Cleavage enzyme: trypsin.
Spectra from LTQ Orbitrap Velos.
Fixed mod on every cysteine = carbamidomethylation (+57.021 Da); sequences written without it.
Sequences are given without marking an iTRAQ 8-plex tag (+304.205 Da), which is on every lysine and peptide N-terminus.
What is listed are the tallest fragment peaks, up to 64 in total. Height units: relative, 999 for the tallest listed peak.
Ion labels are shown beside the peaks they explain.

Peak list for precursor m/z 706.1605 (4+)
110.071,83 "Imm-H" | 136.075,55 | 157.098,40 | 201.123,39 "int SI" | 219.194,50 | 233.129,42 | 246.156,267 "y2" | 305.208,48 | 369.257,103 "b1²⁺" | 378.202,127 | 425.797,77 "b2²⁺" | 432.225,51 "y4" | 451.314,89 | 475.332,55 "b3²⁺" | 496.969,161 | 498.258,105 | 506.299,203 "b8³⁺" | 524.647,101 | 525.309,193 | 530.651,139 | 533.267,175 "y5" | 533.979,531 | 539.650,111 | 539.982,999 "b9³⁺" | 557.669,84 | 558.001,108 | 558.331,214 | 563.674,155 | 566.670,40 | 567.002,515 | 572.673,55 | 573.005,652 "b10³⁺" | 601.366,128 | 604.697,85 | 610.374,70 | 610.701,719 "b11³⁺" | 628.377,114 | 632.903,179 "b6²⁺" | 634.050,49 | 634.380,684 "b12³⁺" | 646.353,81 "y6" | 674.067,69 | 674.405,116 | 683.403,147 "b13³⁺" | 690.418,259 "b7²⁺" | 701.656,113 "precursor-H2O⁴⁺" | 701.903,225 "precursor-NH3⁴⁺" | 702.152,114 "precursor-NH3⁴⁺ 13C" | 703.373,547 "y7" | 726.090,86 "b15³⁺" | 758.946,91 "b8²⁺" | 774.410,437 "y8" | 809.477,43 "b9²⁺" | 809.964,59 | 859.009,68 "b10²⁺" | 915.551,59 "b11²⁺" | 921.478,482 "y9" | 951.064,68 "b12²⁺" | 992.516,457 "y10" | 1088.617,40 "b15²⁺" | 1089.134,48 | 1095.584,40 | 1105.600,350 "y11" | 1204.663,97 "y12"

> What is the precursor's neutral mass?
First m/z − 1.00728, then × 4: 2820.613 Da.

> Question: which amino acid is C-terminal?
Arginine, R.

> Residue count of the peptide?
21 amino acid residues.

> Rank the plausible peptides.
KIVSIDDHTVLAFAGLTADAR
Certainty: confident, 99%